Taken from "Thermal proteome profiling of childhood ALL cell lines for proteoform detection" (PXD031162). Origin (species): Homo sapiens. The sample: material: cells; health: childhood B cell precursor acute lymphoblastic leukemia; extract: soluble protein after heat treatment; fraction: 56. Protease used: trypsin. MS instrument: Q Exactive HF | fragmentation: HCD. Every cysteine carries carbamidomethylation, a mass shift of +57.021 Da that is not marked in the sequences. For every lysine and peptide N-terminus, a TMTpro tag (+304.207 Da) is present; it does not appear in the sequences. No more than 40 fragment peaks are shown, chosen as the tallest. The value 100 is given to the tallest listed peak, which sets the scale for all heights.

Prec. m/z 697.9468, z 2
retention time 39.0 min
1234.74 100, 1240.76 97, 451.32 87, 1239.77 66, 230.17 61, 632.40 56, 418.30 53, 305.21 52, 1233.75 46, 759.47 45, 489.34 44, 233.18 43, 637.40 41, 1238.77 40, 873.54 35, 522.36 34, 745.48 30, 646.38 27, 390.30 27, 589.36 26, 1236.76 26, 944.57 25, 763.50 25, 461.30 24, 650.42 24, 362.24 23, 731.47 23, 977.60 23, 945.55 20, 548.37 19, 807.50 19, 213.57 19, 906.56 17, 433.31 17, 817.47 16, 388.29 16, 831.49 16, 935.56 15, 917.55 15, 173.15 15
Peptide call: LAE[Methyl]LQAK
Certainty: high
Calculated monoisotopic mass: 1393.8790 Da; Precursor error: +0.0 ppm; Measured neutral mass: 1393.879 Da; Residues whose order the peaks leave open: none
Annotation: 451.32 = y1 | 522.36 = y2 | 650.42 = y3 | 763.50 = y4 | 906.56 = y5 | 977.60 = y6 | 418.30 = b1 | 489.34 = b2 | 632.40 = b3 | 745.48 = b4 | 873.54 = b5 | 944.57 = b6 | 433.31 = y1-H2O | 390.30 = a1 | 305.21 = whole tag